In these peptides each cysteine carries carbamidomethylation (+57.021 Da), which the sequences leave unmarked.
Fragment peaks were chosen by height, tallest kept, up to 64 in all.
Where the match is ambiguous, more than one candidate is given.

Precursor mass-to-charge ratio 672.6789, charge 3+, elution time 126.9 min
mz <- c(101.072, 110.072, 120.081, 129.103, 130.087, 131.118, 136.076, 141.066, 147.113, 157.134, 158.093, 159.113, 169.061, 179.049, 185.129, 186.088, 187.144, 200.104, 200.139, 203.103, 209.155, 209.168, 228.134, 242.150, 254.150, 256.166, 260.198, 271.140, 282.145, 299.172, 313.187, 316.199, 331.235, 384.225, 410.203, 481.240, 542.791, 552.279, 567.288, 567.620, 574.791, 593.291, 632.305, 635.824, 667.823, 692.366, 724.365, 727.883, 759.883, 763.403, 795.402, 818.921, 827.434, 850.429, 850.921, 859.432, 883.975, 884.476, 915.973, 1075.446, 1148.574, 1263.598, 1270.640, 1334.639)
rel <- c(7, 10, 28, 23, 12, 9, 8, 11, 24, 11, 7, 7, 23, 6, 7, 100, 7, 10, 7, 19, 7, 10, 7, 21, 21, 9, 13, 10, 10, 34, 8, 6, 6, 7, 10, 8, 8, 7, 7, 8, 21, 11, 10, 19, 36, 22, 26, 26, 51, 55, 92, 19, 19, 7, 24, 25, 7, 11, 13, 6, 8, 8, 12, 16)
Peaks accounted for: Imm-Q 101.07, y(1)-H2O 129.10, y(1)-NH3 130.09, y(1) 147.11, internal AI-CO 157.13, a(2) 158.09, b(2)-NH3 169.06, internal AI 185.13, b(2) 186.09, internal QA 200.10, internal NL-CO 200.14, internal NL 228.13, internal LQ 242.15, internal AAI 256.17, y(2) 260.20, internal QAA 271.14, b(3)-NH3 282.15, b(3) 299.17, internal LQA 313.19, y(3) 331.24, internal LQAA 384.23, b(4)-NH3 410.20, b(5)-NH3 481.24, y(10)-CH4SO^2 542.79, b(6)-NH3 552.28, y(10)^2 574.79, y(11)^2 632.31, y(12)-CH4SO^2 635.82, y(12)^2 667.82, y(13)-CH4SO^2 692.37, y(13)^2 724.37, y(14)-CH4SO^2 727.88, y(14)^2 759.88, y(15)-CH4SO^2 763.40, y(15)^2 795.40, y(16)-CH4SO^2 827.43, y(16)-NH3^2 850.92, y(16)^2 859.43, y(17)-CH4SO^2 883.98, y(17)-CH4SO^2 isotope 884.48, y(17)^2 915.97, y(10) 1148.57, y(11) 1263.60, y(12)-CH4SO 1270.64, y(12) 1334.64
Rank 1: ANLQAAIADAEQRGEM(ox)ALK (high)
PTMs: oxidation on M16
Monoisotopic mass: 2015.0106 Da
Cleavages seen: 11 of 18
Precursor neutral mass: 2015.015 Da
Order not shown by the fragments: A1-N2, A10-M16

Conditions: In terms of species, the sample is from Homo sapiens. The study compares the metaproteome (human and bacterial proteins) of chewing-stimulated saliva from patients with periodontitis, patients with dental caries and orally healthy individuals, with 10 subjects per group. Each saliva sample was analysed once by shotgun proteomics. Conditions of this sample: material: stimulated saliva; extract: LysC and trypsin digest; method: nano-LC C18 reversed phase, Q Exactive HF, top12 DDA HCD. Fragmentation | HCD.